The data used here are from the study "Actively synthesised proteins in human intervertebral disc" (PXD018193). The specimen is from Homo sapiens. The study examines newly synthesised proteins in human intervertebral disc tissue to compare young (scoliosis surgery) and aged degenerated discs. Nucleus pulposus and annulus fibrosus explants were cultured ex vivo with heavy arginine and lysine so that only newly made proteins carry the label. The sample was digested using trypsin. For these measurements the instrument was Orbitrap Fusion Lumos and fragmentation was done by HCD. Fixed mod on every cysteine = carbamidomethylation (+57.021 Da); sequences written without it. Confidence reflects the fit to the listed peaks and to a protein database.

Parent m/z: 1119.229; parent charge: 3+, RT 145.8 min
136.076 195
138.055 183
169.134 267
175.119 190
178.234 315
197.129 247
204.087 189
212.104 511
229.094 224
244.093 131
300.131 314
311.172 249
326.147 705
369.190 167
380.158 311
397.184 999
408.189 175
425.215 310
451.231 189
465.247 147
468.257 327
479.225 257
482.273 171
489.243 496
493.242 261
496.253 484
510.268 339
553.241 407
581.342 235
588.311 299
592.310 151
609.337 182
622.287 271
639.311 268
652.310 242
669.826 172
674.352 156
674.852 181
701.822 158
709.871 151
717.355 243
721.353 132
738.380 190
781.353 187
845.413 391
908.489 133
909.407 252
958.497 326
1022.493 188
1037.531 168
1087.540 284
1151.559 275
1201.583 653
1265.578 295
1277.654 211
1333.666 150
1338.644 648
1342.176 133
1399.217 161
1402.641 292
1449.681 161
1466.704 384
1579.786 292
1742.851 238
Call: VPNNALEGLENLTALYLQHNEIQEVGSSM[Oxidation]R
Posterior probability: 99%
Mods: oxidation on M29
Explained intensity: 74%
Bond coverage: 16 of 29
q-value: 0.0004
Protein: Fibromodulin (FMOD, Q06828)
Position in protein: 191-220
Organism: Homo sapiens
Order not fixed by the main ion series: V1-P2, G8-L9, N11-Q18, N20-E21, G26-M29
Explained peaks: 136.08 = Imm-Y, 169.13 = a2, 175.12 = y1, 197.13 = b2, 300.13 = int. NNA, 311.17 = b3, 326.15 = int. PNN, 397.18 = int. PNNA, 408.19 = b4-NH3, 425.22 = b4, 468.26 = a5, 479.23 = b5-NH3, 489.24 = y5-CH4SO, 496.25 = b5, 510.27 = int. PNNAL, 553.24 = y5, 581.34 = a6, 588.31 = y6-CH4SO, 592.31 = b6-NH3, 609.34 = b6, 639.31 = int. PNNALE, 652.31 = y6, 669.83 = y12-CH4SO++, 701.82 = y12++, 717.36 = y7-CH4SO, 721.35 = b7-NH3, 738.38 = b7, 781.35 = y7, 845.41 = y8-CH4SO, 908.49 = b9, 909.41 = y8, 958.50 = y9-CH4SO, 1022.49 = y9, 1037.53 = b10, 1087.54 = y10-CH4SO, 1201.58 = y11-CH4SO, 1265.58 = y11, 1338.64 = y12-CH4SO, 1402.64 = y12, 1466.70 = y13-CH4SO, 1579.79 = y14-CH4SO, 1742.85 = y15-CH4SO